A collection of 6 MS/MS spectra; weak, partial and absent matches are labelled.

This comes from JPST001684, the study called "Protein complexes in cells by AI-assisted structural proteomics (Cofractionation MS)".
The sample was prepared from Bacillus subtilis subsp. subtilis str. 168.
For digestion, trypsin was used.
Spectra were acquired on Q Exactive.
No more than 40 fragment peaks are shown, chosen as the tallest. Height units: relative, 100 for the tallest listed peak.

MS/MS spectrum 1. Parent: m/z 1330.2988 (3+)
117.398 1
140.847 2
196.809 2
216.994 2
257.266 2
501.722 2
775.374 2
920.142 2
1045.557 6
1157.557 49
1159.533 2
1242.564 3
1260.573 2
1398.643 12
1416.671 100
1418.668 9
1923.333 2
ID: NGGSDGLQDVTIMNQDQEQIIFAFPPVLGYGLM[Oxidation]YQN (confidence 35%) or NGGSDGLQDVTIM[Oxidation]NQDQEQIIFAFPPVLGYGLMYQN (confidence 5%)
Assigned peaks, taking the likeliest candidate:
1157.56 → b12

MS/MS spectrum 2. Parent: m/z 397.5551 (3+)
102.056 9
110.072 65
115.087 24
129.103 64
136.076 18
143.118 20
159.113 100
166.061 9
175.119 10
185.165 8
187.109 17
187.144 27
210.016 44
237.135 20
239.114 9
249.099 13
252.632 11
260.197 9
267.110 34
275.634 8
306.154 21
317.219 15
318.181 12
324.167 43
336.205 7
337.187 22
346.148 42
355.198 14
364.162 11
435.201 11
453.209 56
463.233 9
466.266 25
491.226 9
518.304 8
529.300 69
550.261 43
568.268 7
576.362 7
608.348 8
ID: no peptide assigned

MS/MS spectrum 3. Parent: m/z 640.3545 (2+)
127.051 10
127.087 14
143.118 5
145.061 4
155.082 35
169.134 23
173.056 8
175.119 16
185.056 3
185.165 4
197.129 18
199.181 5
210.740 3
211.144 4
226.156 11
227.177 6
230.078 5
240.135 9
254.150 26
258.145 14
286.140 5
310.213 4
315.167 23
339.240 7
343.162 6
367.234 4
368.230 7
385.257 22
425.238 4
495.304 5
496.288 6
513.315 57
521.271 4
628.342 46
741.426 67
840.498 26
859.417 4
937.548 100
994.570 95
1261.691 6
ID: N[Deamidated]GIGPVIDQPIR (confidence 98%)
Theoretical neutral mass: 1278.6932 Da; From protein: Uroporphyrinogen decarboxylase (hemE, P32395); Residues whose order the peaks leave open: N1-G2, P10-I11
Assigned peaks:
127.09 → GP-CO internal
145.06 → a2
155.08 → GP internal
169.13 → PV-CO internal
173.06 → b2
175.12 → y1
197.13 → PV internal
211.14 → PI internal
254.15 → GPV internal
258.15 → a3
286.14 → b3
310.21 → PVI internal
315.17 → a4
343.16 → b4
367.23 → IGPV internal
368.23 → y3-NH3
385.26 → y3
425.24 → PVID internal
495.30 → y4-H2O
496.29 → y4-NH3
513.32 → y4
521.27 → b6-H2O
628.34 → y5
741.43 → y6
840.50 → y7
937.55 → y8
994.57 → y9

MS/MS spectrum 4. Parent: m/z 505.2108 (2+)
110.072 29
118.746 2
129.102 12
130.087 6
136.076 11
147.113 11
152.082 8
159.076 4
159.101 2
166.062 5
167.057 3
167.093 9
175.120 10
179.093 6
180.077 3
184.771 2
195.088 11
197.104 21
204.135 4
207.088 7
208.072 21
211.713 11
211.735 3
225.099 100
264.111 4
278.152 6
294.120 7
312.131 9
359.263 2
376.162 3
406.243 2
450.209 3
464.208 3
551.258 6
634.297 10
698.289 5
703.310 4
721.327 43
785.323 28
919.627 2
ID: SHSM[Oxidation]TGW[Dioxidation]R (confidence 90%)
Theoretical neutral mass: 1008.4083 Da; Residues whose order the peaks leave open: S1-H2, G6-W7
Assigned peaks:
110.07 → immonium H
159.08 → TG internal
175.12 → y1
197.10 → a2
207.09 → b2-H2O
225.10 → b2
294.12 → b3-H2O
312.13 → b3
376.16 → y2-NH3
450.21 → y3
551.26 → y4
634.30 → y5-CH4SO
698.29 → y5
721.33 → y6-CH4SO
785.32 → y6

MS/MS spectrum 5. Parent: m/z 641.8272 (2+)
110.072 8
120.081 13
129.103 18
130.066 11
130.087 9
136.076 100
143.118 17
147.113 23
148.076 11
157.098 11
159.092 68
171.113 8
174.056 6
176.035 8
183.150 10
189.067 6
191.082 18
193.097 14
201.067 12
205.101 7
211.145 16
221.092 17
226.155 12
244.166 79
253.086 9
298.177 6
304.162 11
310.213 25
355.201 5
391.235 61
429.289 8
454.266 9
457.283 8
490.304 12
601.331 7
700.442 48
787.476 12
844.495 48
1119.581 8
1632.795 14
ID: YGW[Dioxidation]GSPLVFPK (confidence 90%)
Theoretical neutral mass: 1281.6394 Da; From protein: Probable NADH-dependent butanol dehydrogenase 1 (yugJ, O05239); Residues whose order the peaks leave open: P6-L7
Assigned peaks:
120.08 → immonium F
129.10 → y1-H2O
130.09 → y1-NH3
136.08 → immonium Y
147.11 → y1
159.09 → immonium W
183.15 → PL-CO internal
193.10 → a2
211.15 → PL internal
221.09 → b2
226.16 → y2-H2O
244.17 → y2
298.18 → SPL internal
310.21 → PLV internal
355.20 → GSPL internal
391.24 → y3
457.28 → PLVF internal
490.30 → y4
700.44 → y6
787.48 → y7
844.50 → y8
1119.58 → y10

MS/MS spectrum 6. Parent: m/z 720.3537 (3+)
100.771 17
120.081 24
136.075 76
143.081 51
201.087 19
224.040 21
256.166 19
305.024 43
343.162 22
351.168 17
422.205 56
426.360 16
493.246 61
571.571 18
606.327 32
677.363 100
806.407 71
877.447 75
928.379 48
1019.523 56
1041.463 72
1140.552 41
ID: STEINHDMLVAAAEAIAACTK (confidence 90%)
From protein: NAD-dependent malic enzyme 1 (mleA, P54572)
Assigned peaks:
143.08 → AA internal
201.09 → AE internal
256.17 → AIA internal
343.16 → AAAE internal
351.17 → y3
422.21 → y4
493.25 → y5
606.33 → y6
677.36 → y7
806.41 → y8
877.45 → y9
928.38 → b8
1019.52 → y11
1041.46 → b9
1140.55 → b10